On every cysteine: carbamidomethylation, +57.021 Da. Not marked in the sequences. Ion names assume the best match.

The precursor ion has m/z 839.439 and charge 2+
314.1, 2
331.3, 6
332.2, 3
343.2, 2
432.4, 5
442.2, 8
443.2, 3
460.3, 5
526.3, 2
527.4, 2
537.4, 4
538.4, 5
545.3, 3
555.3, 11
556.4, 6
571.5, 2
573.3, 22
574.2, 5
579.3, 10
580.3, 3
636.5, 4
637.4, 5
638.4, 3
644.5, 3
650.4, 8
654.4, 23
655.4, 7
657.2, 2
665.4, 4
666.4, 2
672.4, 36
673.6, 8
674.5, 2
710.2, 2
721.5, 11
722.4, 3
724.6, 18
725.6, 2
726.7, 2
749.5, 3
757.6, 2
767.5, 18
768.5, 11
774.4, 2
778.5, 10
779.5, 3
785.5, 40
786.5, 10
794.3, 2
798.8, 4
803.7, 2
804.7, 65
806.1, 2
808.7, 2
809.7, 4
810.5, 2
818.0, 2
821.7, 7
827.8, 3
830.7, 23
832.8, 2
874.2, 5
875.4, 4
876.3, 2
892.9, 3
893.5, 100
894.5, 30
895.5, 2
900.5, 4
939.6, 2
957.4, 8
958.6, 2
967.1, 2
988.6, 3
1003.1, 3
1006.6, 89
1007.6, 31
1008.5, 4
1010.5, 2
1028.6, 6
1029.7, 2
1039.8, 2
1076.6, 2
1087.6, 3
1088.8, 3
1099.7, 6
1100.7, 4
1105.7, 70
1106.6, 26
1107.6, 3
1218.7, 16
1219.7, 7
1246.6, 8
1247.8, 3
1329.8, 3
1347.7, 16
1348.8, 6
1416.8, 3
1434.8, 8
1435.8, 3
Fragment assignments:
y3: 331.3
y5: 579.3
y6: 650.4
y7: 721.5
y8: 778.5
y9: 893.5
y10: 1006.6
y11: 1105.7
y12: 1218.7
y14^2: 724.6
b3: 332.2
b4: 460.3
b5: 573.3
b6: 672.4
b7: 785.5
b8: 900.5
b9: 957.4
b10: 1028.6
b11: 1099.7
b12: 1246.6
b13: 1347.7
b14: 1434.8
y10-H2O: 988.6
y11-H2O: 1087.6
b4-H2O: 442.2
b5-H2O: 555.3
b6-H2O: 654.4
b7-H2O: 767.5
b10-H2O: 1010.5
b14-H2O: 1416.8
a5: 545.3
a6: 644.5
a7: 757.6
precursor-H2O^2: 830.7
b5 13C: 574.2
y5 13C: 580.3
y7 13C: 722.4
y8 13C: 779.5
b7 13C: 786.5
y9 13C: 894.5
b9 13C: 958.6
y10 13C: 1007.6
b10 13C: 1029.7
y11-H2O 13C: 1088.8
b11 13C: 1100.7
y11 13C: 1106.6
y12 13C: 1219.7
b12 13C: 1247.8
b13 13C: 1348.8
b14 13C: 1435.8
Best hit: TETQIVIN(+0.98)GAAFTSPK, near certain
Modified residues: deamidation on N8 | Monoisotopic mass: 1676.8621 Da | Intensity explained: 76% | Protein's organism: Eubacterium limosum | Measured neutral mass: 1676.863 Da

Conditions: Taxon: Eubacterium limosum. Cleaved with trypsin. MS instrument: Orbitrap Fusion. Fragment m/z values are accurate only to about 0.5.